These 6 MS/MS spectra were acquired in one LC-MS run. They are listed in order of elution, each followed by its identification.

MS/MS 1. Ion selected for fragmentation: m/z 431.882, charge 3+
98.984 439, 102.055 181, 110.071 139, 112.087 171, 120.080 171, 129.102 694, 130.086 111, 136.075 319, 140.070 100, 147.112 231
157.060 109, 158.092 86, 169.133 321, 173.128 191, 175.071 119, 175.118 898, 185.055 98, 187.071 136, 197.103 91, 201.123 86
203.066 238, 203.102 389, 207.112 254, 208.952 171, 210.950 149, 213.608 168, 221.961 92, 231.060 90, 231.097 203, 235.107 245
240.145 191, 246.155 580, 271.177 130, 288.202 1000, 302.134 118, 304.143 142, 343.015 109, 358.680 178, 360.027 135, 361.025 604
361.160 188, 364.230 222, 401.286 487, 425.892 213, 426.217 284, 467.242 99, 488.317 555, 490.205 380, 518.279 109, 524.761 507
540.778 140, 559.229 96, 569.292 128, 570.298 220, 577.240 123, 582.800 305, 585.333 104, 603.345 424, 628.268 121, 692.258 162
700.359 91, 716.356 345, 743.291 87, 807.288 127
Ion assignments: 102.06 is E immonium; 129.10 is y1-H2O; 130.09 is y1-NH3; 136.08 is Y immonium; 147.11 is y1; 203.10 is a2; 231.10 is b2; 302.13 is b3; 358.68 is y6^2+; 716.36 is y6
Possible sequences:
#1 TEAYLPDDKNK	strong
Modifications: none
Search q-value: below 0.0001
Protein's organism: Homo sapiens
Probable second peptide in the scan: RM[Oxidation]GESDDSILR, 3+, precursor 432.21. Ions: 175.12 is y1; 288.20 is y2; 304.14 is b2; 401.29 is y3; 488.32 is y4; 490.21 is b4; 577.24 is b5; 603.35 is y5; 807.29 is b7

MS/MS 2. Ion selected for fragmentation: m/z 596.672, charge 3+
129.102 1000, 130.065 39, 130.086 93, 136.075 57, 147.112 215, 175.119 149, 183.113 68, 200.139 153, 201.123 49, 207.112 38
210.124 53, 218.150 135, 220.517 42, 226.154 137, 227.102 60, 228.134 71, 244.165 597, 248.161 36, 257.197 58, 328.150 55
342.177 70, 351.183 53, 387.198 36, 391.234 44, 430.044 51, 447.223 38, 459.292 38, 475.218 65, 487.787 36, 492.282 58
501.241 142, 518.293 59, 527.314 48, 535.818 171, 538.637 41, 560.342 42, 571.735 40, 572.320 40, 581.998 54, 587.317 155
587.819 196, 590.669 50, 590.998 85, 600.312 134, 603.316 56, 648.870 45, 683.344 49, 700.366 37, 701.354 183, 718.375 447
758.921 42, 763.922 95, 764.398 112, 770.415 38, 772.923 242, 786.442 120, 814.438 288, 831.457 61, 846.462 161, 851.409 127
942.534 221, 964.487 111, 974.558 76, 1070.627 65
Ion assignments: 129.10 is y1-H2O; 130.09 is y1-NH3; 147.11 is y1; 183.11 is VT-H2O internal; 201.12 is VT internal; 226.15 is y2-H2O; 227.10 is PE internal; 244.17 is y2; 257.20 is KK internal; 328.15 is PET internal; 342.18 is b6-H2O^2+; 351.18 is b6^2+; 387.20 is b3; 391.23 is y3; 475.22 is PETF internal; 487.79 is y8^2+; 492.28 is y4; 501.24 is b4; 535.82 is b9^2+; 590.67 is precursor-H2O^3+; 591.00 is precursor-NH3^3+; 600.31 is b5; 603.32 is y5-H2O; 648.87 is b11^2+; 683.34 is b6-H2O; 700.37 is y6-H2O; 701.35 is b6; 718.38 is y6; 763.92 is b13-H2O^2+; 772.92 is b13^2+; 786.44 is a7; 814.44 is b7; 846.46 is y7; 942.53 is b8; 974.56 is y8; 1070.63 is b9
Possible sequences:
#1 RTENVTLKKPETFPK	very strong
Modifications: none
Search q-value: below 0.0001
Protein's organism: Homo sapiens

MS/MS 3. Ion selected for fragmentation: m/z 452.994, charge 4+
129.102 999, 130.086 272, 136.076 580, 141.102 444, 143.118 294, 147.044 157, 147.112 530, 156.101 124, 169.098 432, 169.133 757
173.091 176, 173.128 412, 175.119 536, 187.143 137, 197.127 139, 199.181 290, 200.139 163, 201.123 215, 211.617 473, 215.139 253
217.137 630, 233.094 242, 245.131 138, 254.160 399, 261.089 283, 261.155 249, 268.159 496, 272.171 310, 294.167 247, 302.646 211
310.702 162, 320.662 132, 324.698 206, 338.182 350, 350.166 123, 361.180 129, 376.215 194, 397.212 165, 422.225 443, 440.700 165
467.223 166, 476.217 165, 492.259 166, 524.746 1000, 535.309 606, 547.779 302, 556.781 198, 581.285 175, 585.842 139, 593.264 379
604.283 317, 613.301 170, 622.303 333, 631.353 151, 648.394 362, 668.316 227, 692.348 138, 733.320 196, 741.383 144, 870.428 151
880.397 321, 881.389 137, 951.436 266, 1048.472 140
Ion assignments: 136.08 is Y immonium; 175.12 is y1; 211.62 is b3^2+; 268.16 is b4^2+; 294.17 is b2; 302.65 is y4^2+; 324.70 is b5^2+; 338.18 is y2; 350.17 is y8^3+; 422.23 is b3; 440.70 is y6^2+; 467.22 is y3; 476.22 is y7^2+; 524.75 is y8^2+; 535.31 is b4; 581.29 is y9^2+; 604.28 is y4; 648.39 is b5; 733.32 is y5; 880.40 is y6; 951.44 is y7
Possible sequences:
#1 RHQLILPAFEHEYR	very strong
Modifications: none
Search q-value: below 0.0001
Protein's organism: Homo sapiens

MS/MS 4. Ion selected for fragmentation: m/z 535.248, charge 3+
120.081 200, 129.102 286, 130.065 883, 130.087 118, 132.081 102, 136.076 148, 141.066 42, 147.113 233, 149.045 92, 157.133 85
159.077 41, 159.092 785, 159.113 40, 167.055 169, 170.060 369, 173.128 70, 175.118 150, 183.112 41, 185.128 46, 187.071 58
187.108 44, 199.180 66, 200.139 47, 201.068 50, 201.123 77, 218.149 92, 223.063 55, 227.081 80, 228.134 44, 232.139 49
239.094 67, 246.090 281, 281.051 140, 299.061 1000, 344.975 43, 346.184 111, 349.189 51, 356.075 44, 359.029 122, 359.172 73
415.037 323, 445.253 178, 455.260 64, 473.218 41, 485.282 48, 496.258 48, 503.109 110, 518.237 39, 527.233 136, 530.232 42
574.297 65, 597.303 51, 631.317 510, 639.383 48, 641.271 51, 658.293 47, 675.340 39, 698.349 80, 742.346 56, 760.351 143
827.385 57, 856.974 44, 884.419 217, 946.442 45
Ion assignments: 159.09 is W immonium; 175.12 is y1; 232.14 is y2; 246.09 is b2; 346.18 is y3; 359.17 is b3; 445.25 is y4; 473.22 is b4; 530.23 is b5; 574.30 is y5; 631.32 is y6; 641.27 is b6-NH3; 658.29 is b6; 742.35 is y7-H2O; 760.35 is y7; 946.44 is y8
Possible sequences:
#1 MNINGQWEGEVNGR	very strong
Modifications: none
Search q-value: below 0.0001
Protein's organism: Homo sapiens

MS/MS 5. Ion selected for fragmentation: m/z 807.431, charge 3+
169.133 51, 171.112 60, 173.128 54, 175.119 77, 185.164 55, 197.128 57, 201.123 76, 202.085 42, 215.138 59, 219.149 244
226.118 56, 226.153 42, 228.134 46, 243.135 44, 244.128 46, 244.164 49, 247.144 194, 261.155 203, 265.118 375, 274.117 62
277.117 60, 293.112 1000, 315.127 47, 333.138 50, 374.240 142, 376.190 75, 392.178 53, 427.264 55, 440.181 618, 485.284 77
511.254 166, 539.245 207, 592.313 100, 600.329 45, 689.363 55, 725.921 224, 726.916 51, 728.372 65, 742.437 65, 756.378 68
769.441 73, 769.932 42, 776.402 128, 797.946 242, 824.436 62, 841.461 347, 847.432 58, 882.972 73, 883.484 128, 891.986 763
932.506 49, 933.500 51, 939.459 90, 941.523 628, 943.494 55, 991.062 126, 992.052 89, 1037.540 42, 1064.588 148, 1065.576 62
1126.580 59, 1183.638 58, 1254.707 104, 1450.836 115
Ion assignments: 169.13 is PV-CO internal; 171.11 is VA internal; 173.13 is VT-CO internal; 197.13 is PV internal; 201.12 is VT internal; 215.14 is TI internal; 219.15 is FV-CO internal; 228.13 is LN internal; 244.13 is y2-NH3; 244.16 is y4^2+; 247.14 is FV internal; 261.16 is y2; 265.12 is a2; 277.12 is EF internal; 293.11 is b2; 333.14 is TSGS internal; 374.24 is y3; 440.18 is b3; 511.25 is a4; 539.25 is b4; 725.92 is y14^2+; 742.44 is y7; 769.44 is y15^2+; 797.95 is y16^2+; 841.46 is y17^2+; 882.97 is y18-H2O^2+; 883.48 is y18-NH3^2+; 891.99 is y18^2+; 932.51 is y19-H2O^2+; 941.52 is y19^2+; 991.06 is y20^2+; 1064.59 is y21^2+; 1254.71 is y12; 1450.84 is y14
Possible sequences:
#1 YEFVVTSGSPVAADRVGPTILNK	very strong
Modifications: none
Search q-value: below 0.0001
Protein's organism: Homo sapiens

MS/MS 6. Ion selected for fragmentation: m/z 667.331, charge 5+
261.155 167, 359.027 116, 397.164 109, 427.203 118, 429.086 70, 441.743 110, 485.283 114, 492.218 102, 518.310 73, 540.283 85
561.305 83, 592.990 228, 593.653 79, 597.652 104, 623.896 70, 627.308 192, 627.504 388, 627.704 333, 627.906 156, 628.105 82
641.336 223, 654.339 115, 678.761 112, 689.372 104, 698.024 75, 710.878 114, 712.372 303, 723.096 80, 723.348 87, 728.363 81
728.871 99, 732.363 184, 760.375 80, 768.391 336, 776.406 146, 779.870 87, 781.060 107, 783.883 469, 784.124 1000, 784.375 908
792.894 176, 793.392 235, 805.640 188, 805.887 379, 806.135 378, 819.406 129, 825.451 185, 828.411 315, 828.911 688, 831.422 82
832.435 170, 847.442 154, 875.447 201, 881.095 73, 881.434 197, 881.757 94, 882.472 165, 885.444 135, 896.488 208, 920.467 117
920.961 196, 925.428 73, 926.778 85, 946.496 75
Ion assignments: 261.16 is y2; 561.31 is y11^2+; 592.99 is y17^3+; 627.31 is y28^5+; 627.50 is y28^5+ isotope; 627.70 is y28^5+ 2nd isotope; 627.91 is y28^5+ 3rd isotope; 654.34 is y13^2+; 698.02 is y20^3+; 710.88 is y14^2+; 768.39 is y15^2+; 832.44 is y16^2+; 881.10 is y24^3+; 881.43 is y24^3+ isotope; 926.78 is y25^3+; 946.50 is y18^2+
Possible sequences:
#1 ISPEQHWDFTAEDLKDLGEIGRGAYGSVNK	strong
Modifications: none
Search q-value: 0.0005
Protein's organism: Homo sapiens

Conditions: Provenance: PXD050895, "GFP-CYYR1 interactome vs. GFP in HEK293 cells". This one is from Homo sapiens. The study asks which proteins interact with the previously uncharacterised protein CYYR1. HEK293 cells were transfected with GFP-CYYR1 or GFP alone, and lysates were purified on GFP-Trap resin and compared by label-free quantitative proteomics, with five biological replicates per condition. Conditions of this sample: strain: HEK293; material: cell lysate; extract: GFP-Trap affinity pull-down. Protein cleavage by trypsin. Which instrument and fragmentation? Q Exactive HF-X and HCD.